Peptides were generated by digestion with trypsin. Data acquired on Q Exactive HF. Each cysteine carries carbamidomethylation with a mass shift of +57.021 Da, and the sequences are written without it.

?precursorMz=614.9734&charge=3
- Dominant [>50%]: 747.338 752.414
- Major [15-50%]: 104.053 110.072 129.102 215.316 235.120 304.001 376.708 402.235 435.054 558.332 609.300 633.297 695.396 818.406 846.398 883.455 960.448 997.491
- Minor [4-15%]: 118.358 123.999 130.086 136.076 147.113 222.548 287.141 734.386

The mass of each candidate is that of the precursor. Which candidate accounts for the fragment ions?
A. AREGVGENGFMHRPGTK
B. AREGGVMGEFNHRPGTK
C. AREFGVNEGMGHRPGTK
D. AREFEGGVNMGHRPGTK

AREFEGGVNMGHRPGTK, choice D.

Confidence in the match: near certain, 99%
Assigned peaks: 147.113 is y1 | 402.235 is y4 | 558.332 is y5 | 695.396 is y6 | 752.414 is y7 | 376.708 is y7++ | 883.455 is y8 | 997.491 is y9 | 633.297 is b5 | 747.338 is b7 | 846.398 is b8 | 960.448 is b9 | 129.102 is y1-H2O | 130.086 is y1-NH3 | 609.300 is precursor-NH3+++ | 104.053 is imm(M) | 110.072 is imm(H)